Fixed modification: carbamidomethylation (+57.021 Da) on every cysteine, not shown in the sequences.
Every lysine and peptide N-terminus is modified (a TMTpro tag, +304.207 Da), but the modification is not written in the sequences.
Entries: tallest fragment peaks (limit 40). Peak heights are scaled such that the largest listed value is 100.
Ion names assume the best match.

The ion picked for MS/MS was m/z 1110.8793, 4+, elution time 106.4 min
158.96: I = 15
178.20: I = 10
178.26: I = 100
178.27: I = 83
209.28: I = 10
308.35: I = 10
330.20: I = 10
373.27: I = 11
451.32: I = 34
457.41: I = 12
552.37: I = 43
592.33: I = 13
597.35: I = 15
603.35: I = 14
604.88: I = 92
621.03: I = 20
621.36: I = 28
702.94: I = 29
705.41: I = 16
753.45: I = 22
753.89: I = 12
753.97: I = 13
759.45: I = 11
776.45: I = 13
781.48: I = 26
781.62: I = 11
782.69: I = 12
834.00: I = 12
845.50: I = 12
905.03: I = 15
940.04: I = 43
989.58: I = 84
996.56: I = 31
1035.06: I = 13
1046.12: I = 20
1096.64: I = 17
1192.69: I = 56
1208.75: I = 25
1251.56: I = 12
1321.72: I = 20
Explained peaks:
  451.32 y1 +K
  552.37 y2 +T
  781.48 y4 +TQ
  996.56 y6 +SQ
  1192.69 y8 +PV
  1321.72 y9 +E
  592.33 b3 +SEA
  705.41 b4 +I
  776.45 b5 +A
  1208.75 b6 +K
  604.88 b6(2+)
  702.94 b8(2+) +PV
  753.45 b9(2+) +T
  940.04 b13(2+)
  989.58 b14(2+) +V
  1046.12 b15(2+) +L
  1096.64 b16(2+) +T
Candidate: SEAIAKPVTSNTAVLTTGLDLLDLSEPVSQTQTK
How sure: 90%
Modifications: only the fixed ones
Formula: C176[13C]21H334N42[15N]6O65
Matched intensity: 56%
Bond coverage: 16 of 33
Organism: Mus musculus

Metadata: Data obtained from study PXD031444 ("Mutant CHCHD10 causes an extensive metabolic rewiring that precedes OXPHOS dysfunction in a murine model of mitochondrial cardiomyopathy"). Species of origin: Mus musculus. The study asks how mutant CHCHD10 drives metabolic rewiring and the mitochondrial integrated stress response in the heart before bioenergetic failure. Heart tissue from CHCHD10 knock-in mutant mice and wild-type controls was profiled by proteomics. Experimental condition: material: heart. The proteins were cleaved with trypsin. The instrument was Orbitrap Fusion Lumos, and the fragmentation method was HCD.